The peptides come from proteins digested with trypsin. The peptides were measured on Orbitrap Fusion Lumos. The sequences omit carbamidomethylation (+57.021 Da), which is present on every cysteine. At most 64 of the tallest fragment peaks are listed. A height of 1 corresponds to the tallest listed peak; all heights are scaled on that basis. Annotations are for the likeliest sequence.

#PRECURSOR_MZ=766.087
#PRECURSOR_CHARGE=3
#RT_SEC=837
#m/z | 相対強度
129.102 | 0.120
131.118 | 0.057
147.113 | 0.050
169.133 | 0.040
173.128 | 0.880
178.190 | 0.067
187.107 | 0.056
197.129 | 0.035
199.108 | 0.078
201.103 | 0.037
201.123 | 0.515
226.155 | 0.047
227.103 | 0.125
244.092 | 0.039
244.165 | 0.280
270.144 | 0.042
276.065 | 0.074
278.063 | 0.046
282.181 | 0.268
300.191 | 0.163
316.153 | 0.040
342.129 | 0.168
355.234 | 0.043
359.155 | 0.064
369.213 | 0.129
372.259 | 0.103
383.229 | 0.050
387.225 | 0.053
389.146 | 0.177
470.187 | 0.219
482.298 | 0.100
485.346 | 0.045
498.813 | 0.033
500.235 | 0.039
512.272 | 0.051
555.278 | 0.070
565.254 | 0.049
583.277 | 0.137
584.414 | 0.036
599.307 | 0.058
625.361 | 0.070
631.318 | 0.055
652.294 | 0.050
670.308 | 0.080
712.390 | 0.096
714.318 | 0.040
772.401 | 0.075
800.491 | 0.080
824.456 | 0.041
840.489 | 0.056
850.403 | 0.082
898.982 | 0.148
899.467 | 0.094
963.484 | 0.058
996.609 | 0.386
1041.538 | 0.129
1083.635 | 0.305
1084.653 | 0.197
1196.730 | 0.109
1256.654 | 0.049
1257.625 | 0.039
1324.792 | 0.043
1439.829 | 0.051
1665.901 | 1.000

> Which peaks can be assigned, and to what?
129.102 (y1-H2O) | 147.113 (y1) | 169.133 (internal-PV-CO) | 173.128 (a2) | 187.107 (internal-VS) | 197.129 (internal-PV) | 199.108 (internal-PE-CO) | 201.123 (b2) | 226.155 (y2-H2O) | 227.103 (internal-PE) | 244.092 (internal-DQ) | 244.165 (y2) | 282.181 (b3-H2O) | 300.191 (b3) | 316.153 (internal-VSE) | 342.129 (internal-PED) | 355.234 (y3-NH3) | 369.213 (b4-H2O) | 372.259 (y3) | 387.225 (b4) | 470.187 (internal-PEDQ) | 482.298 (b5-H2O) | 485.346 (y4) | 498.813 (y9 2+) | 512.272 (internal-PVSEV) | 584.414 (y5) | 625.361 (internal-PVSEVL) | 670.308 (internal-PEDQIS) | 800.491 (y7) | 824.456 (y15-H2O 2+) | 898.982 (y16 2+) | 996.609 (y9) | 1083.635 (y10) | 1196.730 (y11) | 1324.792 (y12) | 1439.829 (y13) | 1665.901 (y15)

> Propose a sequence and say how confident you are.
SIVSLMPEDQISPVSEVLKPK
ID confidence: confident

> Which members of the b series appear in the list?
b2, b3 and b4.

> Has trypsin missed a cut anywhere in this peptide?
No missed sites.

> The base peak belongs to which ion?
The ion observed at m/z 1665.901 is y15. It represents the last 15 residues (PEDQISPVSEVLKPK), charge 1+.

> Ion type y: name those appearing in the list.
y1, y2, y3, y4, y5, y7, y9, y10, y11, y12, y13, y15 and y16.